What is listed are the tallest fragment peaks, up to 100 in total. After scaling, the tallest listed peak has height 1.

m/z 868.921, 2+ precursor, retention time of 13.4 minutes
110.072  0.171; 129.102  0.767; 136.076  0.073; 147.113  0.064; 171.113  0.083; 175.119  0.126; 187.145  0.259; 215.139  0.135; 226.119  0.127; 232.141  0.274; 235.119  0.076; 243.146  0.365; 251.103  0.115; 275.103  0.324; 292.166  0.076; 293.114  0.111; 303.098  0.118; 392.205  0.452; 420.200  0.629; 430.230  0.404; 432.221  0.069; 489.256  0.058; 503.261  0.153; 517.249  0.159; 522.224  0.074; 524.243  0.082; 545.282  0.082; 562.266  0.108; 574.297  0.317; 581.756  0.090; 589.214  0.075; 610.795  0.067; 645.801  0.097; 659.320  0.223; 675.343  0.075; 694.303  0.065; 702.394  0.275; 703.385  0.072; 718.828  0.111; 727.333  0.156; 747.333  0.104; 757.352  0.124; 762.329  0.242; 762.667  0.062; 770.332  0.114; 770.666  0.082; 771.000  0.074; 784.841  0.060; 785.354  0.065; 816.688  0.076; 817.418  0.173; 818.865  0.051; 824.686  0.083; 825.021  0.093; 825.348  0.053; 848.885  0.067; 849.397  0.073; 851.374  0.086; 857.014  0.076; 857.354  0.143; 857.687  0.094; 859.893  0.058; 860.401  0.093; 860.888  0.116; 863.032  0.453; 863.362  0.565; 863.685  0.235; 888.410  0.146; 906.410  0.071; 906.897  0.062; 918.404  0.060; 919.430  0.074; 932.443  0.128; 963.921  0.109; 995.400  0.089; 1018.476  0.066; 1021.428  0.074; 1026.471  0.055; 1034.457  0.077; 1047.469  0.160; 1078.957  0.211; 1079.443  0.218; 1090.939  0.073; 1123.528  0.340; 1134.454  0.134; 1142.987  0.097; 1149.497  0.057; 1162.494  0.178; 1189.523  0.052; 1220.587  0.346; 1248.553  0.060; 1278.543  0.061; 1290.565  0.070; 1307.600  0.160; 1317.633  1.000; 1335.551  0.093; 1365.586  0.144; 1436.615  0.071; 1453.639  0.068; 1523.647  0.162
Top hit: GPQHPPPPSGPEEPGEK
Probability correct: 0.90
PTMs: none; Theoretical neutral mass: 1735.8166 Da; Share of listed intensity explained: 35%; Bonds covered: 6 of 16; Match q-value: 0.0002; Protein match: Protein diaphanous homolog 3 (DIAPH3, Q9NSV4); Protein positions: 40-56; Protein's organism: Homo sapiens; Observed mass: 1735.827 Da; Residues the ladder does not order: G1-H4, P8-E13, P14-E16
Fragment assignments: 147.113: y1, 430.230: y4, 1026.471: y10, 1123.528: y11, 562.266: y11(2+), 1220.587: y12, 610.795: y12(2+), 1317.633: y13, 659.320: y13(2+), 420.200: b4, 517.249: b5, 1307.600: b13, 129.102: y1-H2O, 1290.565: b13-NH3, 645.801: b13-NH3(2+), 392.205: a4, 489.256: a5, 860.401: precursor-NH3(2+), 292.166: PPP internal, 110.072: immonium H
Probable second peptide in the scan: TLSTSDDVEDRENEK, 2+, precursor 869.39. Ions: 215.139: b2, 675.343: y5, 1018.476: y8, 1436.615: y12, 1523.647: y13

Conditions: The sample is from Homo sapiens. Sample conditions: strain: HEK293T; material: cells; treatment: bait: NME4. Digestion was done with trypsin. Instrument: Q Exactive HF, HCD.